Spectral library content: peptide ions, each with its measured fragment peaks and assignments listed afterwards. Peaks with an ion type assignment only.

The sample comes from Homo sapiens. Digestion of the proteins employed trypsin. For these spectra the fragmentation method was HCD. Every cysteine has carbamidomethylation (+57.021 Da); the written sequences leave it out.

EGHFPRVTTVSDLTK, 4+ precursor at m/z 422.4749
(563.30 100) = y5
(504.25 58) = b9-H2O^2
(248.16 54) = y2
(147.11 50) = y1
(513.26 43) = b9^2
(129.10 41) = y1-H2O
(361.24 39) = y3
(476.27 34) = y4
(655.31 32) = b12-NH3^2
(306.12 31) = b3-H2O
(453.73 31) = b8-H2O^2
(110.07 29) = immonium H
(324.13 28) = b3
(130.09 22) = y1-NH3
(462.74 22) = b8^2
(230.15 16) = y2-H2O
(203.07 14) = SD internal
(453.19 14) = b4-H2O
(120.08 14) = immonium F
(555.33 14) = PRVTT internal
(353.67 13) = b6-H2O^2
(316.15 12) = SDL internal
Confidence in the match: 0.99